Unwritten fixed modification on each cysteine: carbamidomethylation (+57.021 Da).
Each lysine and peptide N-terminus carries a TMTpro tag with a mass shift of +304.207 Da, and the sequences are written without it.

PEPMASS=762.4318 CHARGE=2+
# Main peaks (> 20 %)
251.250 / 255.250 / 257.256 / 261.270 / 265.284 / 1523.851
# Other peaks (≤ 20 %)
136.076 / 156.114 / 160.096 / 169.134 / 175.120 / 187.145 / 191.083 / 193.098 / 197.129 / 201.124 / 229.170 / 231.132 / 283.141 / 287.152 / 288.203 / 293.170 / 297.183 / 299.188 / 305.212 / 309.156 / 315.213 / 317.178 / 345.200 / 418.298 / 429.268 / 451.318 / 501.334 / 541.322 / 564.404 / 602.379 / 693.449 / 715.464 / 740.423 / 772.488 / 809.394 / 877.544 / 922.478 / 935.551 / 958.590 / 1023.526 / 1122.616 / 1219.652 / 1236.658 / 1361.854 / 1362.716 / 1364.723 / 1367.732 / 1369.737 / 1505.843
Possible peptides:
1) PVTLGYWDIR	very likely
Mods: only the fixed ones
Theoretical neutral mass: 1522.8469 Da
Precursor error: +1.4 ppm
Share of listed intensity explained: 37%
Bonds covered: 7 of 9
Residues the ladder does not order: P1-V2, W7-D8
Peak assignments: y1 (175.120), y2 (288.203), y6 (809.394), y7 (922.478), y8 (1023.526), b2 (501.334), b3 (602.379), b4 (715.464), b5 (772.488), b6 (935.551), b8 (1236.658), parent (1523.851), Imm-Y (136.076), tag ion (305.212)

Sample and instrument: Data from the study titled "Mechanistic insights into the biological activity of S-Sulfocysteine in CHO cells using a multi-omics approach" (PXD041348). The sample derives from Cricetulus griseus. The sample: run type: fraction series; strain: CHO-K1 GS; material: cells; extract: tryptic peptides, high pH reversed-phase fraction; fraction: fraction 4. Protease: trypsin. The measurements were made on timsTOF Pro.